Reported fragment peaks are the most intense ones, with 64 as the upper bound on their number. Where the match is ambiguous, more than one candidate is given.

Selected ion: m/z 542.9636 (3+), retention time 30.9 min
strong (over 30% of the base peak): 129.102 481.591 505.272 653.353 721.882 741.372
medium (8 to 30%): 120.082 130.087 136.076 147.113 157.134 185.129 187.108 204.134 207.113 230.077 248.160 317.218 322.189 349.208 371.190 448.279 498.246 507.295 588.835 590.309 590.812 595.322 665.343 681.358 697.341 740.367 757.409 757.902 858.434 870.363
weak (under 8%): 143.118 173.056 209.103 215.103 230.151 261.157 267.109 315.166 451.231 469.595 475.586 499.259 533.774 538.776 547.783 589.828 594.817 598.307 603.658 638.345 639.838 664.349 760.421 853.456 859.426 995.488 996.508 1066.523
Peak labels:
- y(1), 147.113
- y(2), 248.160
- y(3), 349.208
- y(4), 448.279
- y(6), 664.349
- y(11)²⁺, 588.835
- y(12)²⁺, 653.353
- y(13)²⁺, 721.882
- y(13)³⁺, 481.591
- y(14)²⁺, 757.409
- y(14)³⁺, 505.272
- b(2), 185.129
- b(3), 322.189
- b(4), 451.231
- b(11)²⁺, 590.309
- b(12)²⁺, 639.838
- y(1)-H2O, 129.102
- y(1)-NH3, 130.087
- y(2)-H2O, 230.151
- b(7)-NH3, 760.421
- b(13)-H2O²⁺, 681.358
- a(2), 157.134
- b(11)²⁺ M+1, 590.812
Top hit: IAHELGRSVTDVTTK 0.99
PTMs: none
Formula: C69H119N21O24
Calculated mass: 1625.8737 Da
Precursor error: -2.9 ppm
Explained intensity: 53%
Bond coverage: 9 of 14
Observed mass: 1625.869 Da
Order not shown by the fragments: L5-V9, T10-D11

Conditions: Sample organism: Homo sapiens. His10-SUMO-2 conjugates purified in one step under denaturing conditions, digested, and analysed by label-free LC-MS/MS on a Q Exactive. The sample: strain: U2OS; treatment: hydroxyurea; time: 24 h; extract: His10-SUMO-2 conjugate purification (denaturing). The protein sample was treated with trypsin for digestion. Method used for fragmentation: HCD.